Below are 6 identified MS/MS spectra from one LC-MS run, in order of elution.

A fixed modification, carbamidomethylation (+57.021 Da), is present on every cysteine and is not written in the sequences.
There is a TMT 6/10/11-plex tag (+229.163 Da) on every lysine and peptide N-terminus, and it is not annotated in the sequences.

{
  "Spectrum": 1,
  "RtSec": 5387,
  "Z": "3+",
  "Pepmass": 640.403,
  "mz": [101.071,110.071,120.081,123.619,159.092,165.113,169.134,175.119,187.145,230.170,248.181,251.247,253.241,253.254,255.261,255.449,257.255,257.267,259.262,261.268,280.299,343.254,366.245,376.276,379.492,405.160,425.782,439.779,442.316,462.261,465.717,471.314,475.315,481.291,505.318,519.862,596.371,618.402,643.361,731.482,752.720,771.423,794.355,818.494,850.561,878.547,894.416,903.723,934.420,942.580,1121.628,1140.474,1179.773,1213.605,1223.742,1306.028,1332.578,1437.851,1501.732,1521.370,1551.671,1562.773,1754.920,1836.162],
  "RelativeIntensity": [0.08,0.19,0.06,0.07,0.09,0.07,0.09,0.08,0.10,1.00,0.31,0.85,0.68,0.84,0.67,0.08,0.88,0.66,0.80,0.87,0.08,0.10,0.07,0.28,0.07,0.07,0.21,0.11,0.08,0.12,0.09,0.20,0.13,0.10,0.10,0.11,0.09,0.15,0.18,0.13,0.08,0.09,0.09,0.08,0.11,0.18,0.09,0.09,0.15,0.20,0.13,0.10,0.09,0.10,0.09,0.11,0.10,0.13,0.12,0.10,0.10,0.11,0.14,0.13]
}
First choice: KGSFVPVQLEK (high)
Cleavages seen: 6 of 10
Peaks accounted for: {"101.071": "Q immonium", "120.081": "F immonium", "230.170": "cleaved tag", "366.245": "b3++", "376.276": "y1", "439.779": "b4++", "505.318": "y2", "618.402": "y3", "731.482": "b3", "850.561": "a4", "878.547": "b4", "942.580": "y6"}

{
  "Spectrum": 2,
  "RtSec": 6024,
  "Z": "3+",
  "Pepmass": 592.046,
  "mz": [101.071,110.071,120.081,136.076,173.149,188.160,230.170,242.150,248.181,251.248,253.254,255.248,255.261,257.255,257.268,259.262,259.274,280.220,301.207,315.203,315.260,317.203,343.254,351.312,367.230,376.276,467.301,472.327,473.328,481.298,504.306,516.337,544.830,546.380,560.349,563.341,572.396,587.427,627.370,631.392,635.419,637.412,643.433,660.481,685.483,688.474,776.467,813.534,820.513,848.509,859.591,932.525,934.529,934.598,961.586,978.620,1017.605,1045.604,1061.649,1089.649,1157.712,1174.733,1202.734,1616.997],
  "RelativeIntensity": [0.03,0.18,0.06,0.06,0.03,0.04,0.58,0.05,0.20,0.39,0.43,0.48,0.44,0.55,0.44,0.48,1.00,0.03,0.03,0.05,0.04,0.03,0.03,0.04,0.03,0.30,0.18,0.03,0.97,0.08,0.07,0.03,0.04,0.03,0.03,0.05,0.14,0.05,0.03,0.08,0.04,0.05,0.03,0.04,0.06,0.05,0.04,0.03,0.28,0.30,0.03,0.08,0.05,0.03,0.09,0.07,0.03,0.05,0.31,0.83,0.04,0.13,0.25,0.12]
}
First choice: KTCIQLVPK (very high)
Cleavages seen: 8 of 8
Peaks accounted for: {"101.071": "Q immonium", "230.170": "cleaved tag", "376.276": "y1", "473.328": "y2", "481.298": "b4++", "572.396": "y3", "587.427": "b1", "660.481": "a2", "685.483": "y4", "688.474": "b2", "813.534": "y5", "820.513": "a3", "848.509": "b3", "961.586": "b4", "1061.649": "a5", "1089.649": "b5", "1174.733": "a6", "1202.734": "b6"}

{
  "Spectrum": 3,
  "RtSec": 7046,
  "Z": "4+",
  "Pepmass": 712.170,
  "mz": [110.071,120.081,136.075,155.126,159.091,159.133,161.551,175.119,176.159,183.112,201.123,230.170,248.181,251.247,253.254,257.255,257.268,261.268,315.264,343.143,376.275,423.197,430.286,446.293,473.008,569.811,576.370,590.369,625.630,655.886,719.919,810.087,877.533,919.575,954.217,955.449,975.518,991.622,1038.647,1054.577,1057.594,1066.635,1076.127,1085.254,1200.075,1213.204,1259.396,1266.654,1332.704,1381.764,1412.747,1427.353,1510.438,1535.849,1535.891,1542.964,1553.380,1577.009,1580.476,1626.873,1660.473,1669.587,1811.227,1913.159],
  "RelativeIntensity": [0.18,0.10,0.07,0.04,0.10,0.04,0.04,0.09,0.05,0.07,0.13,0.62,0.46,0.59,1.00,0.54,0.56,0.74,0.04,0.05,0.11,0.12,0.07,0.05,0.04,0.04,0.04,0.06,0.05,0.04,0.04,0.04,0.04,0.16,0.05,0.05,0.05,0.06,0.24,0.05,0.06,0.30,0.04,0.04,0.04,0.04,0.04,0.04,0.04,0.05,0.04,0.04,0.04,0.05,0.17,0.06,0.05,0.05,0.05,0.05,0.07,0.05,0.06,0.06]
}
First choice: FKGQFLMPNIGYGSNKK (high)
Cleavages seen: 7 of 16
Peaks accounted for: {"120.081": "F immonium", "136.075": "Y immonium", "230.170": "cleaved tag", "376.275": "y1", "590.369": "b6++", "655.886": "b7++", "719.919": "y9++", "919.575": "b4", "991.622": "y5", "1038.647": "a5", "1066.635": "b5", "1535.891": "y10"}

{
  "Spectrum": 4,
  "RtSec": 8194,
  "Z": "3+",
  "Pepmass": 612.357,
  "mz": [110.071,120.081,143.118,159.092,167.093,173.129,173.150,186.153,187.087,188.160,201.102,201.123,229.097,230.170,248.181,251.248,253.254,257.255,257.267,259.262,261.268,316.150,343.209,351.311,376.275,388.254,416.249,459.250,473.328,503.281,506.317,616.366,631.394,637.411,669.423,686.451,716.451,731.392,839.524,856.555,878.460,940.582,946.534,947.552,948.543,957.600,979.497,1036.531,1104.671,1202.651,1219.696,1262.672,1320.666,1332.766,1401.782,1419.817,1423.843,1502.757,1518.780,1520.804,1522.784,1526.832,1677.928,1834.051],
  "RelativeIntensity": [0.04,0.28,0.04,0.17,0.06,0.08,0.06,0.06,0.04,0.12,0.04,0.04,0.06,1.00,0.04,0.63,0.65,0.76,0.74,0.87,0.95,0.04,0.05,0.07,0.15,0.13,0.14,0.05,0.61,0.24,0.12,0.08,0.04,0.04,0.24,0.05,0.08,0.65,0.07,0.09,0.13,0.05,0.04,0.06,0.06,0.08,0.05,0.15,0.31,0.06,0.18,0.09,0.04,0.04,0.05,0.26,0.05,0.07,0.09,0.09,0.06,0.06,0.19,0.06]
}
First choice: WSIDFTGIGRPK (very high)
Cleavages seen: 10 of 11
Peaks accounted for: {"120.081": "F immonium", "159.092": "W immonium", "230.170": "cleaved tag", "316.150": "int(SID)", "376.275": "y1", "388.254": "a1", "416.249": "b1", "473.328": "y2", "503.281": "b2", "616.366": "b3", "669.423": "y4-NH3", "686.451": "y4", "731.392": "b4", "839.524": "y6-NH3", "856.555": "y6", "878.460": "b5", "940.582": "y7-NH3", "957.600": "y7", "1036.531": "b7", "1104.671": "y8", "1219.696": "y9", "1419.817": "y11"}

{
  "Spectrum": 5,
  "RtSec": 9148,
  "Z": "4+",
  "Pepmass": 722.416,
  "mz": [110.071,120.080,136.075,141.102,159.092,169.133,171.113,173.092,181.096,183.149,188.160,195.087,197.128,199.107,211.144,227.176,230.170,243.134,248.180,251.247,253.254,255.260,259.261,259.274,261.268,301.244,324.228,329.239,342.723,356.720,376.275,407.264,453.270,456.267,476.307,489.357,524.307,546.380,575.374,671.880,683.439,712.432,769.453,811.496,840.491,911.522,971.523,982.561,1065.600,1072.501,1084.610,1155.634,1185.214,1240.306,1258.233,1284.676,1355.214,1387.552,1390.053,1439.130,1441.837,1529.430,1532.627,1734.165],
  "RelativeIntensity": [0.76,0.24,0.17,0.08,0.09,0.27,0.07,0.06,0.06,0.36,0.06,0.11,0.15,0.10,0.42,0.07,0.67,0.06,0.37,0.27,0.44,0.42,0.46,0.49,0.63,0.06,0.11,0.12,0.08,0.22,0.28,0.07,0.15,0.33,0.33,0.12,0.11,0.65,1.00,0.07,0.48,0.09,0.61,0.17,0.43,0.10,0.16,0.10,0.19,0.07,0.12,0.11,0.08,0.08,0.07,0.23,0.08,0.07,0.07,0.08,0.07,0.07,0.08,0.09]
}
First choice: VFVHGAAATPVPLIEALCQHGLK (very high)
Cleavages seen: 15 of 22
Peaks accounted for: {"110.071": "H immonium", "120.080": "F immonium", "169.133": "int(PV-CO)", "171.113": "int(GL)", "173.092": "int(AT)", "181.096": "int(TP-H2O)", "183.149": "int(PL-CO)", "195.087": "int(HG)", "197.128": "int(PV)", "199.107": "int(TP)", "211.144": "int(PL)", "227.176": "int(LI)", "230.170": "cleaved tag", "243.134": "int(IE)", "301.244": "a1", "324.228": "int(PLI)", "329.239": "b1", "356.720": "b4++", "376.275": "y1", "407.264": "int(PVPL)", "453.270": "int(PLIE)", "456.267": "b7++", "476.307": "b2", "489.357": "y2", "524.307": "int(PLIEA)", "546.380": "y3", "575.374": "b3", "683.439": "y4", "712.432": "b4", "769.453": "b5", "811.496": "y5", "840.491": "b6", "911.522": "b7", "971.523": "y6", "982.561": "b8", "1065.600": "b9-H2O", "1084.610": "y7"}

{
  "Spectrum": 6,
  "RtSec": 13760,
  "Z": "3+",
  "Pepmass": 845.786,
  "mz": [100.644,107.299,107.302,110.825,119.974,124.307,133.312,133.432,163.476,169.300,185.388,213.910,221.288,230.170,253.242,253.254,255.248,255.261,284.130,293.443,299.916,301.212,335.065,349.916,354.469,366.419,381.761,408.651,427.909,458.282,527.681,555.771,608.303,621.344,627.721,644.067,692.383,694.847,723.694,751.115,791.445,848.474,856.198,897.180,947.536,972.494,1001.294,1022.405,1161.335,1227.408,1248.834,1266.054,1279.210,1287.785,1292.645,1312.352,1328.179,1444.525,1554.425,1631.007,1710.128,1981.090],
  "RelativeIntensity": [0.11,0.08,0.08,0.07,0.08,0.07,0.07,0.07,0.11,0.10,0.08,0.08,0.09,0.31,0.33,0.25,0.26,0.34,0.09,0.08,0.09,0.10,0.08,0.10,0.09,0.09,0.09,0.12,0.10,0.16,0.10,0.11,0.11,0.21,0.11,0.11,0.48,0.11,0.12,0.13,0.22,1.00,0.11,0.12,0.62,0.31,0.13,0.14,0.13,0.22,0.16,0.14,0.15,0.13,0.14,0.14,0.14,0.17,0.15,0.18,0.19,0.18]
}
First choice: DLYAVGVLQMIMGTGSYMK (high)
Cleavages seen: 7 of 18
Peaks accounted for: {"230.170": "cleaved tag", "458.282": "b2", "621.344": "b3", "692.383": "b4", "791.445": "b5", "848.474": "b6", "947.536": "b7", "972.494": "y7"}

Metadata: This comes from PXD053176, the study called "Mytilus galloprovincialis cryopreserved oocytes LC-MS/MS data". Source species: Mytilus galloprovincialis. The proteins were cleaved with trypsin. Mass spectrometer: LTQ Orbitrap Elite.